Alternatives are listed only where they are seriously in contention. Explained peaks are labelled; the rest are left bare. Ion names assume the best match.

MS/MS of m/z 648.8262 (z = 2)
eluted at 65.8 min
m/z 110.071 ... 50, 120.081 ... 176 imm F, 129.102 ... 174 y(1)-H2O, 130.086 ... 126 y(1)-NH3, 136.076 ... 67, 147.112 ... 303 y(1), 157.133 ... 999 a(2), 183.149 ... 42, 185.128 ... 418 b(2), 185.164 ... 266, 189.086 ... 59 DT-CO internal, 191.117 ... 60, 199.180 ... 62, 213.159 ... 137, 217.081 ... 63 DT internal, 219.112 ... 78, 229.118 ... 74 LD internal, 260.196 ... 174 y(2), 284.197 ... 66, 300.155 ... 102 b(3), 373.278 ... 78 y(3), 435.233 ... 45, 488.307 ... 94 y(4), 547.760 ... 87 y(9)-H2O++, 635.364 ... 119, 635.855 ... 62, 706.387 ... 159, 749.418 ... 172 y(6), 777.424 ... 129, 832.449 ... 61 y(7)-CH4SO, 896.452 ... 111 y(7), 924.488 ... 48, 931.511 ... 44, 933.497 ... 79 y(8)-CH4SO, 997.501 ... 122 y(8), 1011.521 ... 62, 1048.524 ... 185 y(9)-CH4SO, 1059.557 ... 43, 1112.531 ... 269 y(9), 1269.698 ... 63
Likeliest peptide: ALDTM(+15.99)NFDIIK
Reliability: 0.99
Mods: oxidation on M5 | Formula: C57H93N13O19S | Mass error: -4.1 ppm | Explained intensity: 71% | Organism: Nasonia vitripennis | Neutral mass: 1295.638 Da | Order not shown by the fragments: A1-L2, N6-F7

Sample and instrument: Taxonomy: Nasonia vitripennis. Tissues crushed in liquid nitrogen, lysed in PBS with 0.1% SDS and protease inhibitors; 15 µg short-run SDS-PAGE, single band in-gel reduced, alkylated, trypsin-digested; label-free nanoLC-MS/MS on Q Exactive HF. The peptides result from digestion with trypsin. Recorded on Q Exactive HF.